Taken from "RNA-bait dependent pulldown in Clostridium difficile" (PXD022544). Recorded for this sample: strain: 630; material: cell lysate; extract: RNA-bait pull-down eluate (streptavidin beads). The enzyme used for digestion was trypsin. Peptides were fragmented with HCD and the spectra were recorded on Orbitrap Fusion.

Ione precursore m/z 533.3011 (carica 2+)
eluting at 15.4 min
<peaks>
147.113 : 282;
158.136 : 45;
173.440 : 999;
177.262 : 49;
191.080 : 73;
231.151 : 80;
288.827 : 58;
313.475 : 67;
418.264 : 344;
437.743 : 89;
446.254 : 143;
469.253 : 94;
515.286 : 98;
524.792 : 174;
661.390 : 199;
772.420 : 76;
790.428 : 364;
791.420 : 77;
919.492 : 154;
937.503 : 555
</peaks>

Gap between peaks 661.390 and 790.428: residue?
The step is 129.038; glutamate (E) has residue mass 129.043 and matches it.

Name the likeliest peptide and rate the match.
1. KFEKDTGIK (very high)

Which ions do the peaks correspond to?
937.50 -> y8; 790.43 -> y7; 418.26 -> y4; 147.11 -> y1; 661.39 -> y6; 524.79 -> prec-NH3^2; 919.49 -> b8; 515.29 -> y5-H2O; 469.25 -> y8^2; 772.42 -> y7-H2O

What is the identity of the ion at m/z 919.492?
The ion observed at m/z 919.492 is b8. It represents the first 8 residues (KFEKDTGI), charge 1+.

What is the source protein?
Maltose/maltodextrin-binding periplasmic protein (malE, P0AEX9, Escherichia coli), residues 52 to 60.

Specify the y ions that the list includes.
y1, y4, y6, y7 and y8.